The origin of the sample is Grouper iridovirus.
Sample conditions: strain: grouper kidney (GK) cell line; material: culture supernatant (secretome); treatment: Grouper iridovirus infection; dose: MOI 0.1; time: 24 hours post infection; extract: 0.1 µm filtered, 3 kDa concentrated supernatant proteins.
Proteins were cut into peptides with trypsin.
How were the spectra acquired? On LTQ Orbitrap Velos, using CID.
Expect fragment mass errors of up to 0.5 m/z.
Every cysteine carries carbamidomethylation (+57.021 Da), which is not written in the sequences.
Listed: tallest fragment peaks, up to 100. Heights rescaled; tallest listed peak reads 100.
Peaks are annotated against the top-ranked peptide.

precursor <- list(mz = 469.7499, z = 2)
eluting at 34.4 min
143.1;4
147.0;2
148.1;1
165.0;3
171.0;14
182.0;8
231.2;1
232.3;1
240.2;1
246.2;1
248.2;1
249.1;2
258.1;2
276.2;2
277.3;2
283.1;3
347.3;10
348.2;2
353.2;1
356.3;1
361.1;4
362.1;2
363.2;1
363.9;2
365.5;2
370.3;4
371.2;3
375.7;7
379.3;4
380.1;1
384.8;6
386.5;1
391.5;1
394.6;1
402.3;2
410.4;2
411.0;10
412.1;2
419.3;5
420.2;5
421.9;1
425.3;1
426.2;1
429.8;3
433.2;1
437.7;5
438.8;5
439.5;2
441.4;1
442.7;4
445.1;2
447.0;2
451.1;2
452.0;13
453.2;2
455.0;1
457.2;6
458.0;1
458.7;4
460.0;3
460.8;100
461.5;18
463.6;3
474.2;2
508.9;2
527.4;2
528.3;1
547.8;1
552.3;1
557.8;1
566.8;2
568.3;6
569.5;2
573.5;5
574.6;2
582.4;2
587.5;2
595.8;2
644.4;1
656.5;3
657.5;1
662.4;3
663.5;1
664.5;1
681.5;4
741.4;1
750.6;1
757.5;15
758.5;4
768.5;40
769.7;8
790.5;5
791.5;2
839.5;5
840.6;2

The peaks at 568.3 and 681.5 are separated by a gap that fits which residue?
That is a gap of 113.2, so it matches leucine or isoleucine (L/I) (residue mass 113.1).

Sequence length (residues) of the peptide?
8 amino acid residues.

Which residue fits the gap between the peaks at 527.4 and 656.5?
The match is glutamate (E): gap 129.1, residue mass 129.0.

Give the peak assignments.
prec-H2O²⁺ (460.8) | y6 (768.5) | b7 (757.5) | b2 (171.0) | y6 M+1 (769.7) | y6²⁺ (384.8) | y4 (568.3) | y7 (839.5) | y5 (681.5) | b7 M+1 (758.5) | b6 (656.5) | y2 (283.1) | b5 (527.4) | b3 (258.1) | y4 M+1 (569.5) | y7 M+1 (840.6) | b5 M+1 (528.3) | b6 M+1 (657.5)

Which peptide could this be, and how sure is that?
  VASLRETY [99%]